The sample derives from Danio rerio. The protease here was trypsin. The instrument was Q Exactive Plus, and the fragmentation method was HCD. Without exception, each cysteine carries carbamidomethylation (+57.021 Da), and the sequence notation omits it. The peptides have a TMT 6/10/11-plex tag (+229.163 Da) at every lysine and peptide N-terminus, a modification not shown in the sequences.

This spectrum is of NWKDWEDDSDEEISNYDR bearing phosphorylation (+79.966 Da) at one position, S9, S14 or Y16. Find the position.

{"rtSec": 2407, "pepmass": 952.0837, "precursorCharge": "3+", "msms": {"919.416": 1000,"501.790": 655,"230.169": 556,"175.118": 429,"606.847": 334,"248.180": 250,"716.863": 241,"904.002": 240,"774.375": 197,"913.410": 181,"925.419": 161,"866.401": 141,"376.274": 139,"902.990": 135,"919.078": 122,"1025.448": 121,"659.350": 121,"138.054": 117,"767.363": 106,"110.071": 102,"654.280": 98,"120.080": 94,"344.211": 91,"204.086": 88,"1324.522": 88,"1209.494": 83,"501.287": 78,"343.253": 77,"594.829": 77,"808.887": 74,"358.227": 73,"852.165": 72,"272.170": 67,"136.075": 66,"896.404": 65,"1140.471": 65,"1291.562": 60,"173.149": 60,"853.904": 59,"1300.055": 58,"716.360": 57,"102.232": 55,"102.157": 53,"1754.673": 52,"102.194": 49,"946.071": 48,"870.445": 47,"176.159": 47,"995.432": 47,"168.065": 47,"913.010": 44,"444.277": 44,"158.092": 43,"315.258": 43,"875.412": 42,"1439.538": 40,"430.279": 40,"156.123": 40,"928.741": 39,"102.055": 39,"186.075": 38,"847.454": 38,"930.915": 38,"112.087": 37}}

The site is S9: NWKDWEDDS[+79.9663]DEEISNYDR. S9 accounts for y(5) at 654.280, y(6) at 767.363 and y(8) at 1025.448, which S14 cannot do. Checked against y(5) at 654.280, y(6) at 767.363 and y(8) at 1025.448: S9 fits, no fit for Y16.

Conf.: 0.99
Fragment assignments: 102.06 (imm(E)); 112.09 (imm(R-NH3)); 136.08 (imm(Y)); 158.09 (y(1)-NH3); 175.12 (y(1)); 230.17 (whole tag); 344.21 (b(1)); 444.28 (b(3) 2+); 501.79 (b(4) 2+); 594.83 (b(5) 2+); 654.28 (y(5)); 659.35 (b(6) 2+); 716.86 (b(7) 2+); 767.36 (y(6)); 774.38 (b(8) 2+); 808.89 (b(9)-H3PO4 2+); 866.40 (b(10)-H3PO4 2+); 896.40 (y(7)); 919.42 (parent-H3PO4 3+); 930.92 (b(11)-H3PO4 2+); 946.07 (parent-H2O 3+); 995.43 (b(12)-H3PO4 2+); 1025.45 (y(8)); 1140.47 (y(9)); 1209.49 (y(10)-H3PO4); 1291.56 (b(17)-H3PO4 2+); 1324.52 (y(11)-H3PO4); 1439.54 (y(12)-H3PO4); 1754.67 (y(14)-H3PO4)